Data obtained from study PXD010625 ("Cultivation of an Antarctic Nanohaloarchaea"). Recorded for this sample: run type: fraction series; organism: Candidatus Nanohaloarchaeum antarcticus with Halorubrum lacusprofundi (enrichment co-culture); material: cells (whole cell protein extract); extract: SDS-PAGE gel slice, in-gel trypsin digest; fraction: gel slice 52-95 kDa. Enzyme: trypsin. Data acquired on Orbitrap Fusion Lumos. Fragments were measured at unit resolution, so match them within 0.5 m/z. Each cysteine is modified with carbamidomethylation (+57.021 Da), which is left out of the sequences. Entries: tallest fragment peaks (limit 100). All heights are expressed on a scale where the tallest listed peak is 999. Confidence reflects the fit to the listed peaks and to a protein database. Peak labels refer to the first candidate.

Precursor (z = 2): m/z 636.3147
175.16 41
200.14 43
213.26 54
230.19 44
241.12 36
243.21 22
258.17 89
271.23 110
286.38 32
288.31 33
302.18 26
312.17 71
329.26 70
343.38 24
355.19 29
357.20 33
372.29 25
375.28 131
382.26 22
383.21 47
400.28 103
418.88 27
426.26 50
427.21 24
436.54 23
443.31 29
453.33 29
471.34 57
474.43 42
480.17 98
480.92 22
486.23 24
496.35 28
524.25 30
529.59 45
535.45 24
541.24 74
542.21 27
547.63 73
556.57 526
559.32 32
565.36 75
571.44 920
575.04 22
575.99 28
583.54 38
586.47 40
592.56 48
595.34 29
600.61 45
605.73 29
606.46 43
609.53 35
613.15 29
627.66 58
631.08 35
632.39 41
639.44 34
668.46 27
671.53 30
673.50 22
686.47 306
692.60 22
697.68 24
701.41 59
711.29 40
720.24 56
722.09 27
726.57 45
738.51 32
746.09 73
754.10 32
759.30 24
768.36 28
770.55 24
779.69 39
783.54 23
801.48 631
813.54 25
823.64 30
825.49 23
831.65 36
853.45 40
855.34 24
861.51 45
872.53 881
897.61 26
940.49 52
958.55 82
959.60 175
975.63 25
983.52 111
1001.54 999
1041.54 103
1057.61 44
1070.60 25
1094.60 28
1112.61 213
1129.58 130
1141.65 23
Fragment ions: 1001.54 is y9, 571.44 is y5, 872.53 is y8, 801.48 is y7, 556.57 is y10-18^2, 686.47 is y6, 1112.61 is y10-17, 375.28 is y3, 1129.58 is y10, 983.52 is y9-18, 271.23 is b3, 400.28 is b4, 701.41 is b7, 471.34 is b5, 383.21 is b4-17, 474.43 is y4, 175.16 is y1, 288.31 is y2, 443.31 is a5, 453.33 is b5-18, 668.46 is y6-18, 372.29 is a4, 783.54 is y7-18, 243.21 is a3, 382.26 is b4-18
Shortlist:
1. AAQEADDPVSLR 99%
Elemental formula: C52H86N16O21 | Calculated monoisotopic mass: 1270.6153 Da | Share of listed intensity explained: 64% | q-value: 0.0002 | Precursor neutral mass: 1270.615 Da | Residues whose order the peaks leave open: none